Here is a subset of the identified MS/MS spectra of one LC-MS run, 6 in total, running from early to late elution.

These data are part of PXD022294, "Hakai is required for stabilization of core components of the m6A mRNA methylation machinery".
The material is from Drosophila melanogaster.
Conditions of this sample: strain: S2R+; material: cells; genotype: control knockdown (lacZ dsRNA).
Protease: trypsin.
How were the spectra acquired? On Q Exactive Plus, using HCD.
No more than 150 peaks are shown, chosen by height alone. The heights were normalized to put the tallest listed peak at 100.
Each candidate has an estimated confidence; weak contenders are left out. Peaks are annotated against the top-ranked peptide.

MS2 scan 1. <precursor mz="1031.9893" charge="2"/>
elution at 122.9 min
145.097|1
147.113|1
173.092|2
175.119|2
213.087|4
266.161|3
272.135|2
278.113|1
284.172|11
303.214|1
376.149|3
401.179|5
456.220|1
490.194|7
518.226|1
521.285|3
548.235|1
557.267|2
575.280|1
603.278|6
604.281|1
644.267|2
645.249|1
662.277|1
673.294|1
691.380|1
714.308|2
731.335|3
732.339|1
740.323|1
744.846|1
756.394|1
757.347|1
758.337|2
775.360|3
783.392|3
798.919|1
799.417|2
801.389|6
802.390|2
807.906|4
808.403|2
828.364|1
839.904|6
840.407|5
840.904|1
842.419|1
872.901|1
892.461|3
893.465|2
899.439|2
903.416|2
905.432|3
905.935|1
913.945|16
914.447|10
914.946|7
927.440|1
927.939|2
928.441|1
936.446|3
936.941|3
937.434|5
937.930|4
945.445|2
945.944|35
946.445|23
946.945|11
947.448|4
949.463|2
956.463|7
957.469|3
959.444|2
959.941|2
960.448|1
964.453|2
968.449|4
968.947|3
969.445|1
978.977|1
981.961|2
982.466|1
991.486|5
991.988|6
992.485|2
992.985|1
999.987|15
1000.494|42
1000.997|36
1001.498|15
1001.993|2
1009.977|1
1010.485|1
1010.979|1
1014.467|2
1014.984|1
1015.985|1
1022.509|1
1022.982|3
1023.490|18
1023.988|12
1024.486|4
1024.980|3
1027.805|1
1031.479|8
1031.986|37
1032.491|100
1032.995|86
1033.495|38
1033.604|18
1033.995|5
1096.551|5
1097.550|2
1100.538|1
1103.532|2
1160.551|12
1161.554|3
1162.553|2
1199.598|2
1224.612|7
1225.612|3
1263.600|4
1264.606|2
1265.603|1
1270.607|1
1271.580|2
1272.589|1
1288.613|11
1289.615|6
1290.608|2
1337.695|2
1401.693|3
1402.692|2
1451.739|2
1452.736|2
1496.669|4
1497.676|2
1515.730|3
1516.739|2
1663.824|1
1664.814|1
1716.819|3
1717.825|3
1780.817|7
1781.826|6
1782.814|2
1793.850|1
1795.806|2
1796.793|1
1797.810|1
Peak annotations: 1031.986 [precursor^2], 945.944 [y(17)^2], 946.445 [y(17)^2 13C], 913.945 [y(17)-CH4SO^2], 999.987 [precursor-CH4SO^2], 1160.551 [y(11)], 946.945 [y(17)^2 13C2], 1288.613 [y(12)], 914.447 [y(17)-CH4SO^2 13C], 956.463 [y(9)], 1224.612 [y(12)-CH4SO], 490.194 [internal-PDYN], 914.946 [y(17)-CH4SO^2 13C2], 603.278 [internal-PDYNI], 1289.615 [y(12) 13C], 839.904 [y(15)^2], 840.407 [y(15)^2 13C], 1096.551 [y(11)-CH4SO], 937.434 [y(17)-NH3^2], 947.448 [y(17)^2 13C3], 807.906 [y(15)-CH4SO^2], 937.930 [y(17)-NH3^2 13C], 936.941 [y(17)-H2O^2], 957.469 [y(9) 13C], 1515.730 [y(14)], 1401.693 [y(13)], 892.461 [y(9)-CH4SO], 1161.554 [y(11) 13C], 1022.982 [precursor-H2O^2], 775.360 [b(7)], 376.149 [internal-PDY], 1225.612 [y(12)-CH4SO 13C], 731.335 [internal-PDYNIQ], 521.285 [y(4)], 173.092 [b(2)], 1290.608 [y(12) 13C2], 1402.692 [y(13) 13C], 1103.532 [y(10)], 903.416 [b(8)], 1097.550 [y(11)-CH4SO 13C], 1337.695 [y(13)-CH4SO], 899.439 [y(8)], 644.267 [b(6)-H2O], 1516.739 [y(14) 13C], 808.403 [y(15)-CH4SO^2 13C], 1162.553 [y(11) 13C2], 1451.739 [y(14)-CH4SO], 893.465 [y(9)-CH4SO 13C], 1452.736 [y(14)-CH4SO 13C], 758.337 [b(7)-NH3], 1271.580 [y(12)-NH3], 840.904 [y(15)^2 13C2], 604.281 [internal-PDYNI 13C], 662.277 [b(6)], 1272.589 [y(12)-NH3 13C], 145.097 [a(2)], 757.347 [b(7)-H2O], 147.113 [y(1)], 732.339 [internal-PDYNIQ 13C], 1270.607 [y(12)-H2O], 645.249 [b(6)-NH3], 842.419 [y(7)], 303.214 [y(2)], 548.235 [b(5)]
Assignment: TAPDYNIQGFGGSSFAM(ox)RK
Conf.: confident
Lower-ranked matches: none found
Intensity explained: 37%

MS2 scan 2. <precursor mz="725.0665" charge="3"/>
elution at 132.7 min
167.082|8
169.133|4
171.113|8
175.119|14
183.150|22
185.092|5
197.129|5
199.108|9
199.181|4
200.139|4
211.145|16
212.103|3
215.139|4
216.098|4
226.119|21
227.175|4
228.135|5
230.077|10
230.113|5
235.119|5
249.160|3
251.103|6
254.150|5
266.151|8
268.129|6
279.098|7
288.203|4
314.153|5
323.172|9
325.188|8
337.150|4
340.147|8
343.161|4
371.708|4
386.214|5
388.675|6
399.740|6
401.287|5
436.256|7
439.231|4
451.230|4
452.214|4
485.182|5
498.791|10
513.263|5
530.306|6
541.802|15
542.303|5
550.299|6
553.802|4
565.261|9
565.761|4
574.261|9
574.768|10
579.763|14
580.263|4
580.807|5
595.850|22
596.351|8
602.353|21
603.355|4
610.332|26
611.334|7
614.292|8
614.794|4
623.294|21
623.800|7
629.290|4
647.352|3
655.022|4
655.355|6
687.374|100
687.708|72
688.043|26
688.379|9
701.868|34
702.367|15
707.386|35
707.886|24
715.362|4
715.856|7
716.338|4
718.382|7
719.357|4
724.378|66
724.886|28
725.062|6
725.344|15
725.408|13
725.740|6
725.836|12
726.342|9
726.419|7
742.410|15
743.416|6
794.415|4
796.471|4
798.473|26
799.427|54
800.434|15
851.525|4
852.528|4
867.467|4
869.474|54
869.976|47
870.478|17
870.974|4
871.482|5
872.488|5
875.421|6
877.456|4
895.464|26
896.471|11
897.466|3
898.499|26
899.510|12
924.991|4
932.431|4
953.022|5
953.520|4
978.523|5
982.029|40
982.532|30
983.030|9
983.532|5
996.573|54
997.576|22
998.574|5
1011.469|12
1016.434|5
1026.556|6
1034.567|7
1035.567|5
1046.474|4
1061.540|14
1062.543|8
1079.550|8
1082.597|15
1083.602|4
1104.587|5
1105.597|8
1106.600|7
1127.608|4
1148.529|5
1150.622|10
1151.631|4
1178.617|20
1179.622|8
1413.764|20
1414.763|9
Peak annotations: 687.374 [y(18)^3], 687.708 [y(18)^3 13C], 869.474 [y(15)^2], 869.976 [y(15)^2 13C], 982.029 [y(17)^2], 707.386 [y(12)^2], 982.532 [y(17)^2 13C], 688.043 [y(18)^3 13C2], 610.332 [y(10)^2], 707.886 [y(12)^2 13C], 183.150 [a(2)], 1413.764 [y(12)], 870.478 [y(15)^2 13C2], 211.145 [b(2)], 1082.597 [y(9)], 541.802 [y(9)^2], 175.119 [y(1)], 1414.763 [y(12) 13C], 983.030 [y(17)^2 13C2], 688.379 [y(18)^3 13C3], 323.172 [y(5)^2], 325.188 [internal-PQV], 436.256 [b(4)], 655.355 [y(17)^3 13C], 550.299 [internal-PQPQV], 530.306 [y(4)], 542.303 [y(9)^2 13C], 983.532 [y(17)^2 13C3], 343.161 [internal-DNL], 924.991 [y(16)-NH3^2], 1083.602 [y(9) 13C], 870.974 [y(15)^2 13C3], 451.230 [internal-PQPQ], 655.022 [y(17)^3], 647.352 [internal-PPQPQV]
Assignment: LPPQPQVPPHPQLVDNLQR
Conf.: probable
Lower-ranked matches: none found
Intensity explained: 39%

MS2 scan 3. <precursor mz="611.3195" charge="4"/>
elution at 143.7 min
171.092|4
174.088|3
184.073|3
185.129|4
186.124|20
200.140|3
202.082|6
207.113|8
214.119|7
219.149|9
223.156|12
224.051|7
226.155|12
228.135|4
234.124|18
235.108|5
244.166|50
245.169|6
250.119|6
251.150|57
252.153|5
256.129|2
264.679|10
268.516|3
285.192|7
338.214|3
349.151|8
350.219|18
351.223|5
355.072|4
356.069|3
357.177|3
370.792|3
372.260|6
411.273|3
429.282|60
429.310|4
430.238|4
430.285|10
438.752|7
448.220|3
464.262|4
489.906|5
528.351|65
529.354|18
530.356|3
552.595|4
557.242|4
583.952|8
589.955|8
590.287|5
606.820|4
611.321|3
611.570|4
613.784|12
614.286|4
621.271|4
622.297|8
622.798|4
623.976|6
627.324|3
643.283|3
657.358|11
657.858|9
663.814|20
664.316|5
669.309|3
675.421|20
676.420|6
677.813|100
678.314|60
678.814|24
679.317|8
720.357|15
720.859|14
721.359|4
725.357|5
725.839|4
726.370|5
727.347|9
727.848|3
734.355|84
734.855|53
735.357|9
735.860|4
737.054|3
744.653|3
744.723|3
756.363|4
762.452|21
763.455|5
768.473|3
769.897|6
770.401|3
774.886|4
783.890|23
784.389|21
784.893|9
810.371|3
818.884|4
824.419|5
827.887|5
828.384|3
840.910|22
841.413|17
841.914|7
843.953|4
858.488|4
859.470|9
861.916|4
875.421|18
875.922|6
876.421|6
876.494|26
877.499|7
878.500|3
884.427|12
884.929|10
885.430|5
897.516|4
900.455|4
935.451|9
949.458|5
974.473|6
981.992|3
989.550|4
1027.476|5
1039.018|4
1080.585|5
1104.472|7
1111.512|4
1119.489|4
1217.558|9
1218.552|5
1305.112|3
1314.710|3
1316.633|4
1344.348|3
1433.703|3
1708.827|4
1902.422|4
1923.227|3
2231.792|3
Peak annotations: 677.813 [b(11)^2], 734.355 [b(12)^2], 528.351 [y(5)], 429.282 [y(4)], 678.314 [b(11)^2 13C], 251.150 [b(2)], 734.855 [b(12)^2 13C], 244.166 [y(2)], 876.494 [y(8)], 678.814 [b(11)^2 13C2], 783.890 [b(13)^2], 840.910 [b(14)^2], 784.389 [b(13)^2 13C], 762.452 [y(7)], 675.421 [y(6)], 186.124 [internal-GK], 875.421 [b(15)-H2O^2], 350.219 [b(3)], 529.354 [y(5) 13C], 841.413 [b(14)^2 13C], 223.156 [a(2)], 226.155 [y(2)-H2O], 613.784 [b(10)^2], 884.427 [b(15)^2], 657.358 [y(12)-H2O^2], 264.679 [y(5)^2], 884.929 [b(15)^2 13C], 430.285 [y(4) 13C], 735.357 [b(12)^2 13C2], 657.858 [y(12)-H2O^2 13C], 859.470 [y(8)-NH3], 784.893 [b(13)^2 13C2], 207.113 [internal-SF-CO], 679.317 [b(11)^2 13C3], 349.151 [internal-NSF], 589.955 [b(15)^3], 438.752 [y(8)^2], 877.499 [y(8) 13C], 285.192 [internal-VGK], 214.119 [internal-VN], 841.914 [b(14)^2 13C2], 676.420 [y(6) 13C], 875.922 [b(15)-H2O^2 13C], 202.082 [internal-NS], 974.473 [b(8)], 245.169 [y(2) 13C], 876.421 [b(15)-H2O^2 13C2], 372.260 [y(3)], 590.287 [b(15)^3 13C], 489.906 [b(12)^3], 351.223 [b(3) 13C], 885.430 [b(15)^2 13C2], 252.153 [b(2) 13C], 235.108 [internal-SF], 763.455 [y(7) 13C], 858.488 [y(8)-H2O], 614.286 [b(10)^2 13C], 464.262 [b(4)], 611.570 [precursor^4 13C], 735.860 [b(12)^2 13C3], 606.820 [precursor-H2O^4], 774.886 [b(13)-H2O^2], 756.363 [b(6)], 430.238 [y(8)-NH3^2], 725.839 [b(12)-NH3^2], 843.953 [y(15)^2], 878.500 [y(8) 13C2], 174.088 [internal-NS-CO], 448.220 [internal-VNSF], 357.177 [internal-DQL], 627.324 [b(5)], 530.356 [y(5) 13C2], 1314.710 [y(12)-NH3], 411.273 [y(4)-H2O], 611.321 [precursor^4], 184.073 [internal-NS-H2O], 338.214 [y(6)^2]
Assignment: IHVNYEFAHDQLVNSFVGKPK
Conf.: confident
Lower-ranked matches: none found
Intensity explained: 77%

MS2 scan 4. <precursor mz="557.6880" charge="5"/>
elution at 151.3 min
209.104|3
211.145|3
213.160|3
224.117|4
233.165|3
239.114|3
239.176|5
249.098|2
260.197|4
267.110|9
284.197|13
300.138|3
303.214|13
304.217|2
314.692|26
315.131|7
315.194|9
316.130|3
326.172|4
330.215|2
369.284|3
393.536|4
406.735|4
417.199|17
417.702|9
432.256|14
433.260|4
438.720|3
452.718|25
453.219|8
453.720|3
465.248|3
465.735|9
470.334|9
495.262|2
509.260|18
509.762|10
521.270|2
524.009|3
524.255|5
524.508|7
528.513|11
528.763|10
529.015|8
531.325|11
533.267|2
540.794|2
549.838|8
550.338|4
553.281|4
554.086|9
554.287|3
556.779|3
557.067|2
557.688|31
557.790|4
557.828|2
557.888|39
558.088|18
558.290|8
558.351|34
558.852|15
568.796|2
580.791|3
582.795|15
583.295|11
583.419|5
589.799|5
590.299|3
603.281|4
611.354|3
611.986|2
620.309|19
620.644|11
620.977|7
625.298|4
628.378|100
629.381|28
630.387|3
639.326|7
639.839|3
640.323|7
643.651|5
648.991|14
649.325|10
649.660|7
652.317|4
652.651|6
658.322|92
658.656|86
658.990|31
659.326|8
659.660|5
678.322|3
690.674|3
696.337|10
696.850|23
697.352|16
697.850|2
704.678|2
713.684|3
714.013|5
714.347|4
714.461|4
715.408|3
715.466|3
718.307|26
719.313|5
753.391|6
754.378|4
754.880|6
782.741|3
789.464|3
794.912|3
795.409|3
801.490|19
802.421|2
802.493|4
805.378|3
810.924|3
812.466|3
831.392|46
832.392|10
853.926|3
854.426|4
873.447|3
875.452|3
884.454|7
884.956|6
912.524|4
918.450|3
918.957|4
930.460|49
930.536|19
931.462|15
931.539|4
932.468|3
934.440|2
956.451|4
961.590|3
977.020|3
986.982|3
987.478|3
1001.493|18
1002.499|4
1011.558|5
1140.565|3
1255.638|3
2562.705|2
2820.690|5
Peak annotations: 628.378 [y(5)], 658.322 [b(18)^3], 658.656 [b(18)^3 13C], 557.888 [precursor^5 13C], 658.990 [b(18)^3 13C2], 557.688 [precursor^5], 629.381 [y(5) 13C], 314.692 [y(5)^2], 452.718 [b(9)^2], 696.850 [b(13)^2], 620.309 [b(17)^3], 509.260 [b(10)^2], 558.088 [precursor^5 13C2], 417.199 [b(8)^2], 697.352 [b(13)^2 13C], 582.795 [b(11)^2], 432.256 [y(3)], 303.214 [y(2)], 620.644 [b(17)^3 13C], 531.325 [y(4)], 583.295 [b(11)^2 13C], 696.337 [b(7)], 509.762 [b(10)^2 13C], 554.086 [precursor-H2O^5], 315.194 [y(5)^2 13C], 417.702 [b(8)^2 13C], 267.110 [b(2)], 659.326 [b(18)^3 13C3], 558.290 [precursor^5 13C3], 453.219 [b(9)^2 13C], 884.454 [y(15)^2], 640.323 [y(11)^2], 620.977 [b(17)^3 13C2], 753.391 [b(14)^2], 884.956 [y(15)^2 13C], 754.880 [y(13)^2 13C], 589.799 [y(10)^2], 754.378 [y(13)^2], 625.298 [b(6)], 433.260 [y(3) 13C], 393.536 [y(10)^3], 406.735 [y(7)^2], 326.172 [internal-PVE], 986.982 [b(18)^2], 590.299 [y(10)^2 13C], 715.408 [y(6)], 239.114 [a(2)], 678.322 [b(7)-H2O], 795.409 [b(15)-H2O^2 13C], 690.674 [b(19)^3], 810.924 [y(14)^2], 611.354 [y(5)-NH3], 782.741 [y(21)^3], 987.478 [b(18)^2 13C], 812.466 [y(7)], 453.720 [b(9)^2 13C2], 209.104 [internal-AH], 630.387 [y(5) 13C2], 875.452 [y(15)-H2O^2], 554.287 [precursor-H2O^5 13C], 794.912 [b(15)-H2O^2], 580.791 [y(10)-H2O^2], 304.217 [y(2) 13C], 521.270 [y(9)^2], 249.098 [b(2)-H2O], 697.850 [b(13)^2 13C2]
Assignment: HEATSVAHALFLDLTHDNPSPVEKR
Conf.: confident
Lower-ranked matches: none found
Intensity explained: 60%

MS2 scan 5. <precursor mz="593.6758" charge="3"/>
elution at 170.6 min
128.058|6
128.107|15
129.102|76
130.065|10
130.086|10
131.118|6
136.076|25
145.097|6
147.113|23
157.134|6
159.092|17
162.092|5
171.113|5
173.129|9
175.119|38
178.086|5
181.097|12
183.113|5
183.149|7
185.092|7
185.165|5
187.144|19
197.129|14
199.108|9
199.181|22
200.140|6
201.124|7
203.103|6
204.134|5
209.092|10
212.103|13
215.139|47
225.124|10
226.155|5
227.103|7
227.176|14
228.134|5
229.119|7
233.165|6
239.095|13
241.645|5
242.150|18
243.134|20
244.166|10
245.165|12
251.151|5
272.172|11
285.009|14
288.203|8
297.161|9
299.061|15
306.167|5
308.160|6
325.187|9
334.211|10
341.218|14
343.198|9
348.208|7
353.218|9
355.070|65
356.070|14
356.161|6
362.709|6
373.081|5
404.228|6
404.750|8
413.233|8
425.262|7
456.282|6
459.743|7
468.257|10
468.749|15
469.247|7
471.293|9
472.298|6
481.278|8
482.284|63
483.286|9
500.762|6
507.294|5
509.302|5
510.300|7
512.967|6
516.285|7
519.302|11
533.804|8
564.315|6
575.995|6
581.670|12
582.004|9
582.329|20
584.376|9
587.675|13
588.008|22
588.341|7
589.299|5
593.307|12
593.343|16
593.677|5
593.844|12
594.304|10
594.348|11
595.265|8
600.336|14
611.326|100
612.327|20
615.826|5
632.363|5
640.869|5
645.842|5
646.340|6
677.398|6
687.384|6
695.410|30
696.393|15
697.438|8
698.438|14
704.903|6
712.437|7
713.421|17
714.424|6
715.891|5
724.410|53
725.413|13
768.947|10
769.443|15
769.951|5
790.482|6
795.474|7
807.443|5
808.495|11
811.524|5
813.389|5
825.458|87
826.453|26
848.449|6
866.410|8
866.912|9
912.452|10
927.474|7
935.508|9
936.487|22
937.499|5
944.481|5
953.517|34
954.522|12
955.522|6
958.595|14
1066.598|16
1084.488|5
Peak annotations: 611.326 [y(5)], 825.458 [y(7)], 482.284 [y(4)], 724.410 [y(6)], 215.139 [a(2)], 175.119 [y(1)], 953.517 [y(8)], 695.410 [b(6)-H2O], 936.487 [y(8)-NH3], 588.008 [precursor-H2O^3 13C], 199.181 [internal-IL-CO], 243.134 [b(2)], 582.329 [b(5)-H2O], 612.327 [y(5) 13C], 242.150 [internal-LQ], 713.421 [b(6)], 1066.598 [y(9)], 696.393 [b(6)-NH3], 468.749 [y(8)-NH3^2], 769.443 [y(13)^2 13C], 227.176 [internal-IL], 600.336 [b(5)], 587.675 [precursor-H2O^3], 725.413 [y(6) 13C], 954.522 [y(8) 13C], 519.302 [b(9)-H2O^2], 808.495 [b(7)-H2O], 768.947 [y(13)^2], 468.257 [y(8)-H2O^2], 225.124 [b(2)-H2O], 483.286 [y(4) 13C], 343.198 [internal-QTI], 325.187 [internal-QTI-H2O], 297.161 [y(5)-H2O^2], 353.218 [b(3)-H2O], 935.508 [y(8)-H2O], 471.293 [internal-IKQT], 413.233 [y(7)^2], 404.750 [b(7)-H2O^2], 288.203 [y(2)], 481.278 [b(4)-H2O], 533.804 [y(9)^2], 469.247 [y(8)-NH3^2 13C], 588.341 [precursor-H2O^3 13C2], 425.262 [y(3)], 348.208 [b(6)-H2O^2], 704.903 [y(12)^2], 404.228 [y(7)-H2O^2], 512.967 [y(13)^3], 456.282 [internal-QTIL], 362.709 [y(6)^2], 714.424 [b(6) 13C], 955.522 [y(8) 13C2], 937.499 [y(8)-NH3 13C], 640.869 [y(11)^2], 593.677 [precursor^3], 241.645 [y(4)^2], 807.443 [y(7)-H2O], 306.167 [y(5)^2], 769.951 [y(13)^2 13C2], 251.151 [internal-HL], 632.363 [y(11)-NH3^2]
Assignment: EIKQTILQTLEGHLR
Conf.: confident
Lower-ranked matches: none found
Intensity explained: 53%

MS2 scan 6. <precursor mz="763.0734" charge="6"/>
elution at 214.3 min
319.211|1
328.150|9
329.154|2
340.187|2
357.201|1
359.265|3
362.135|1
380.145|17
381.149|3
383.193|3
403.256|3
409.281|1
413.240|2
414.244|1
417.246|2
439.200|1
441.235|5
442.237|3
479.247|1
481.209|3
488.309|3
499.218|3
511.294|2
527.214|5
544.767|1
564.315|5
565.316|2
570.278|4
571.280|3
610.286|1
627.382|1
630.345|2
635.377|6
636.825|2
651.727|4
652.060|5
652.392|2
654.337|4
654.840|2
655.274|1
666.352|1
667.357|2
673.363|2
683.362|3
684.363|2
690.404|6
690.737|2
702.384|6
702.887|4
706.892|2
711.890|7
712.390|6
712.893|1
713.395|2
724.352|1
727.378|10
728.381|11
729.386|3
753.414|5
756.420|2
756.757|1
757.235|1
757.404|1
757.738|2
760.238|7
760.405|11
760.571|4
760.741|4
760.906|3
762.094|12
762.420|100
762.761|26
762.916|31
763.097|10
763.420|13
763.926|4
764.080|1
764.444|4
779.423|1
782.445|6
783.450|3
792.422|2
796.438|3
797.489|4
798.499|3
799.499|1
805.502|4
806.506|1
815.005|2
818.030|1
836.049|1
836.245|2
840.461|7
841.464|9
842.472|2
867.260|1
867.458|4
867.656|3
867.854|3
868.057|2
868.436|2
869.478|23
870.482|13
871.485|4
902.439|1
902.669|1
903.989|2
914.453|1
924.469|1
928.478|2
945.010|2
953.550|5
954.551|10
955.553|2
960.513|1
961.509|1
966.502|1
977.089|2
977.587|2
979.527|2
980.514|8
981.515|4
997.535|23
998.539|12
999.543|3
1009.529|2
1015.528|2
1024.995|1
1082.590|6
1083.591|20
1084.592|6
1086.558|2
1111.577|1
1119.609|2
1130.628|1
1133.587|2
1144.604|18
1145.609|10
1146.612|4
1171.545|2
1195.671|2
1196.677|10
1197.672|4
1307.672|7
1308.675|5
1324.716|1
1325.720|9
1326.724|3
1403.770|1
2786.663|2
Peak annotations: 1083.591 [y(28)^3], 760.405 [precursor-NH3^6 13C], 954.551 [b(9)], 1196.677 [b(11)], 1325.720 [b(12)], 1307.672 [b(12)-H2O], 760.238 [precursor-NH3^6], 1082.590 [y(19)^2], 702.384 [y(13)^2], 1308.675 [b(12)-H2O 13C], 760.741 [precursor-NH3^6 13C3], 1197.672 [b(11) 13C], 760.571 [precursor-NH3^6 13C2], 702.887 [y(13)^2 13C], 805.502 [y(7)], 403.256 [y(7)^2], 1326.724 [b(12) 13C], 383.193 [b(4)-NH3], 630.345 [y(17)^3], 511.294 [y(9)^2], 955.553 [b(9) 13C], 1119.609 [b(19)^2], 945.010 [y(17)^2], 319.211 [y(5)^2], 1403.770 [y(13)], 779.423 [y(21)^3], 806.506 [y(7) 13C]
Assignment: QISAAQINKLEELWKENIEATFQDLEKPGIDSEPAHVLLR
Conf.: probable
Lower-ranked matches: none found
Intensity explained: 18%